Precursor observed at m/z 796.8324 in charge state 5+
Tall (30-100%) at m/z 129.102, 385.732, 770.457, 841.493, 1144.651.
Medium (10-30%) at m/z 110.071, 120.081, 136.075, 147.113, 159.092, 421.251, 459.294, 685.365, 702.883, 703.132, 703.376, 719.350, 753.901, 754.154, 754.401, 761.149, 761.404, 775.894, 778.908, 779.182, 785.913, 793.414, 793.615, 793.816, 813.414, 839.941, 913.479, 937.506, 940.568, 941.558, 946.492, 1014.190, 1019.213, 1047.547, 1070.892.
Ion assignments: 147.11 (y1) | 770.46 (y6) | 385.73 (y6^2+) | 841.49 (y7) | 421.25 (y7^2+) | 940.57 (y8) | 1144.65 (y10) | 813.41 (b8) | 719.35 (b14^2+) | 775.89 (b15^2+) | 839.94 (b16^2+) | 1014.19 (b28^3+) | 1070.89 (b30^3+) | 129.10 (y1-18) | 110.07 (immonium H) | 120.08 (immonium F) | 136.08 (immonium Y) | 159.09 (immonium W)
Ranking:
1. KAAEVGQELSASHELKPIAQETQKYVGFVAPNLWIK, 90%
Modified residues: none; Error: +1.2 ppm; Matched intensity: 60%; Bonds covered: 9 of 35; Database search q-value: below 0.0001; Protein match: Uncharacterized protein (Amuc_1099, B2UR40); Taxon: Akkermansia muciniphila; Order not fixed by the main ion series: K1-E8, L9-E14, P17-V26, G27-F28, P31-I35

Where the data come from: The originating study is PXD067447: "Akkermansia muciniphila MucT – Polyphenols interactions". Species: Akkermansia muciniphila ATCC BAA-835. Experimental condition: strain: MucT (ATCC BAA-835); material: cells; medium: basal medium; treatment: vehicle control; time: 21 h. Peptides were generated by digestion with trypsin. Instrument and fragmentation method: Orbitrap Exploris 480, HCD.